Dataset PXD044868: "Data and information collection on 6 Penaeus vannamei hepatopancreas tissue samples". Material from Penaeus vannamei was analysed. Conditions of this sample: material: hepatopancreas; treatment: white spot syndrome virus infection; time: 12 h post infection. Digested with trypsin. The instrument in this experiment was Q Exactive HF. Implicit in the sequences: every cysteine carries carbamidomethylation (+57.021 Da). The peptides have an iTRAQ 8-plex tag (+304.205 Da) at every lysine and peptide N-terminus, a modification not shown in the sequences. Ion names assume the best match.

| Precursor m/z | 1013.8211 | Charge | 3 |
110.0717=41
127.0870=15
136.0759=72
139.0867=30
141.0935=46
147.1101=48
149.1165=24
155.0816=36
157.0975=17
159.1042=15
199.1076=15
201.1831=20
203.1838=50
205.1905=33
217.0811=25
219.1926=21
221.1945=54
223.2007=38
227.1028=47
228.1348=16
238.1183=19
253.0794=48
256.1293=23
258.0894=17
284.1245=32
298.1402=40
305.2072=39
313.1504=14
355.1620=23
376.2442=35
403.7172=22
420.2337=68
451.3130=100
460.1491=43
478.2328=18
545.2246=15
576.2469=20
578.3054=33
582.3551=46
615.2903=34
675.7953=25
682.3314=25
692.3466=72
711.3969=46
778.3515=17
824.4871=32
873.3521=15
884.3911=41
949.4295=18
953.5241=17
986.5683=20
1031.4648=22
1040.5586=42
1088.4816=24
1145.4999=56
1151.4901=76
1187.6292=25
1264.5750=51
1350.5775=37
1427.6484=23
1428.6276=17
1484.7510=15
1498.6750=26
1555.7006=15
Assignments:
y1 +K: 451.3130
y2 +M: 582.3551
y3 +E: 711.3969
y4 +I: 824.4871
y5 +E: 953.5241
y6 +S: 1040.5586
y7 +F: 1187.6292
y10 +PEA: 1484.7510
b1 +A: 376.2442
b3 +SD: 578.3054
b4 +N: 692.3466
b6 +PC: 949.4295
b8 +SD: 1151.4901
b9 +I: 1264.5750
b10 +Y: 1427.6484
b11 +A: 1498.6750
b12 +G: 1555.7006
int GPE: 284.1245
int PEA: 298.1402
int AGPE: 355.1620
int PCSD: 460.1491
immonium Y: 136.0759
First choice: ASDNPCSDIYAGPEAFSEIEMK
Confidence: 99%
Molecular formula: C117[13C]14H203N31[15N]2O45S2
Precursor mass error: -1.6 ppm
Bonds covered: 16 of 21
Precursor neutral mass: 3038.441 Da
Cleavage: one end was not made by the enzyme